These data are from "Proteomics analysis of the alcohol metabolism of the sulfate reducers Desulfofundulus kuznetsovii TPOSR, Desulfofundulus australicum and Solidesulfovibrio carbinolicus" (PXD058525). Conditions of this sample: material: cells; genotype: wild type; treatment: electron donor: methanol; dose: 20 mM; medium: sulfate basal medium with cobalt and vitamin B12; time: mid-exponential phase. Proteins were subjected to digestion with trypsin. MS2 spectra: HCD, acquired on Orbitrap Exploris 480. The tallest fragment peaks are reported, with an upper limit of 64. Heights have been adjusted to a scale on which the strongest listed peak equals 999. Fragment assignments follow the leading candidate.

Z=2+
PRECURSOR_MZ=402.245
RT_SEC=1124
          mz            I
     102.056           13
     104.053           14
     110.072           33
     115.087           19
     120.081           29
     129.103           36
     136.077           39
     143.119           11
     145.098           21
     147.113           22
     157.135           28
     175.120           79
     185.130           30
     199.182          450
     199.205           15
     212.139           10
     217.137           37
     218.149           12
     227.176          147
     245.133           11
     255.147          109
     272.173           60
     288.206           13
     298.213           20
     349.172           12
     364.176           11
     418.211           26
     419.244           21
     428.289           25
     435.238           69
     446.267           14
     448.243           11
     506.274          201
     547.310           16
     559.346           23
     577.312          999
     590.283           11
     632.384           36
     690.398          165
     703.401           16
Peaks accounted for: [(136.077, "Imm-Y"), (157.135, "int LA-CO"), (175.120, "y1"), (185.130, "int LA"), (199.182, "a2"), (227.176, "b2"), (255.147, "y2-NH3"), (272.173, "y2"), (298.213, "b3"), (418.211, "y3-NH3"), (435.238, "y3"), (506.274, "y4"), (577.312, "y5"), (690.398, "y6")]
Interpretation: LLAAYPR
Assignment confidence: very high, 99%
Chemical formula: C38H62N10O9 | Calculated monoisotopic mass: 802.4701 Da | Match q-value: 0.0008